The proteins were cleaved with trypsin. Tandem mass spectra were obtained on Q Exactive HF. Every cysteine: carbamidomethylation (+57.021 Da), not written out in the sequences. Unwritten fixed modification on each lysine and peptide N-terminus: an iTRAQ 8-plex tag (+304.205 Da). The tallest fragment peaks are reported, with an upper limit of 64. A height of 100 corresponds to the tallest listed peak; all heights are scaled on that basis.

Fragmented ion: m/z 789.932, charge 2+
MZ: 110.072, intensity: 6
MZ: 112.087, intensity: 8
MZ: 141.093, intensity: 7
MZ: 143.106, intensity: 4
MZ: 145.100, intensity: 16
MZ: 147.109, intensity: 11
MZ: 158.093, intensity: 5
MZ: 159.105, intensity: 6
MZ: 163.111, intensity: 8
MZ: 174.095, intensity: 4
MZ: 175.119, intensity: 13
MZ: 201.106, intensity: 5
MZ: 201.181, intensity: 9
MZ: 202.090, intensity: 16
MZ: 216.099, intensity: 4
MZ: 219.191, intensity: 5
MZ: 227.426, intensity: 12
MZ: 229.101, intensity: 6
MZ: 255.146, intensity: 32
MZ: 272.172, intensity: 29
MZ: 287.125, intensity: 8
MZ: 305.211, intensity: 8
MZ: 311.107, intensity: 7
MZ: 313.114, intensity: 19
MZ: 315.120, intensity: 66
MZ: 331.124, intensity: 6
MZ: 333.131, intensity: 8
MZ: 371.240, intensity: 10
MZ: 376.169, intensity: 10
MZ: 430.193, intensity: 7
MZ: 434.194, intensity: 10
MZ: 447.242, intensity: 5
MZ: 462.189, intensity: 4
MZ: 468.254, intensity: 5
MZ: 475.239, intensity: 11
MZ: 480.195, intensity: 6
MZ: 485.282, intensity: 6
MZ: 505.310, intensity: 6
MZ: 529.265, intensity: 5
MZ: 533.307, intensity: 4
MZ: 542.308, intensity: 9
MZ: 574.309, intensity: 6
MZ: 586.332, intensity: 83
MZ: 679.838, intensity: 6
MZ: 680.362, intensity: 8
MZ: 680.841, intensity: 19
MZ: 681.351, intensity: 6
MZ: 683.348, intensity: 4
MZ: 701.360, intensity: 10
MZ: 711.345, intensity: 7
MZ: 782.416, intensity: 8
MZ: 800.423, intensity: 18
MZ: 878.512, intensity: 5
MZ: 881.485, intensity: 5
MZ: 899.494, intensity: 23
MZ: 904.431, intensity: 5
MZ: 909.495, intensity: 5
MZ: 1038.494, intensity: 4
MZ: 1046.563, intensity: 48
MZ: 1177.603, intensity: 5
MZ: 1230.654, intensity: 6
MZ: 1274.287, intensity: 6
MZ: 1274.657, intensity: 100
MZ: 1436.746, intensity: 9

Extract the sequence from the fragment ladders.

The neutral mass calculated from the precursor m/z 789.932 and charge 2+ is 1577.849 Da.

y series, C-terminal residue first, counted from water plus a proton (19.018):
y1 175.119: +156.101 = R
y2 272.172: +97.053 = P
y3 371.240: +99.068 = V
y4 485.282: +114.042 = N
y5 586.332: +101.050 = T
y6 701.360: +115.028 = perhaps D
y7 800.423: +99.063 = V
y8 899.494: +99.071 = V
y9 1046.563: +147.069 = F
y10 1177.603: +131.040 = M
Subtract the last y ion from the whole peptide (MH+): 401.25 = P with the terminal +304.21

For the b series, read from the N-terminus and start from a proton (1.007):
b2 533.307: +532.300 = a gap that could be D + L/I, or E + V, or M + P, or N + N, after taking off the terminal +304.21
b 878.512: +345.205 = residues not identified by this step

Combined: PMFVV[115.028 Da]TNVPR. These steps give only the mass of each gap.

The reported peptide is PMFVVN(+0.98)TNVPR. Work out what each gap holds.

N(+0.98) accounts for the 115.028 gap (calc. 115.027).
Peptide mass: 1577.854 Da (calculated).

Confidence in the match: high
Interpreted peaks:
- immonium R-NH3, 112.087
- y1-NH3, 158.093
- y1, 175.119
- y2-NH3, 255.146
- y2, 272.172
- whole tag, 305.211
- internal N(+0.98)TN-H2O, 313.114
- internal N(+0.98)TN, 331.124
- y3, 371.240
- internal VN(+0.98)TN, 430.193
- y4-NH3, 468.254
- y4, 485.282
- a2, 505.310
- b2, 533.307
- y5, 586.332
- y6-H2O, 683.348
- y6, 701.360
- y7-H2O, 782.416
- y7, 800.423
- b5, 878.512
- y8-H2O, 881.485
- y8, 899.494
- y9, 1046.563
- y10, 1177.603